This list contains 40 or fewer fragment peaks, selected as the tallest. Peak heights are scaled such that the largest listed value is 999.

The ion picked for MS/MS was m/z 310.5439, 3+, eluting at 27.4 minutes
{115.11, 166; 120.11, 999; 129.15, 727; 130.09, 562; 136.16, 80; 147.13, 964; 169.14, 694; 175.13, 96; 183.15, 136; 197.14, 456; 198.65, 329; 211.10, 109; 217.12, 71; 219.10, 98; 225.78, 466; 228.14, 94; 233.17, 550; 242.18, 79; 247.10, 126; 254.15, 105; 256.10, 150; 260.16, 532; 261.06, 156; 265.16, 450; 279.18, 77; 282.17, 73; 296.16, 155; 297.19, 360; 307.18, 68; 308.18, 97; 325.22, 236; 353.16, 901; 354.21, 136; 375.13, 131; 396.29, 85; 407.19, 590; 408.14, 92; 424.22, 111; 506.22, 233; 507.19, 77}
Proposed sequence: VKPVVFLK [secure, 99%]
Modified residues: none
Calculated monoisotopic mass: 928.6110 Da
Error: -1.2 ppm
Share of listed intensity explained: 40%
Bond coverage: 6 of 7
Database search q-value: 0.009
Protein match: Obscurin (OBSCN, Q5VST9)
Observed mass: 928.610 Da
Peak identities: Imm-F (120.11); y1 (147.13); b2-NH3 (211.10); b2 (228.14); y2-H2O (242.18); y2 (260.16); a3 (297.19); b3-H2O (307.18); b3-NH3 (308.18); b3 (325.22); y3 (407.19); y3 M+1 (408.14); b4 (424.22); y4 (506.22); y4 M+1 (507.19)

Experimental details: The sample was prepared from Homo sapiens. Recorded for this sample: material: skeletal muscle biopsy; clinical group: healthy (no neuromuscular disorder); extract: whole tissue protein lysate, tryptic digest. The digest was prepared with trypsin. Peptides were fragmented with HCD and the spectra were recorded on Orbitrap Fusion Lumos. Expect fragment mass errors of up to 0.5 m/z.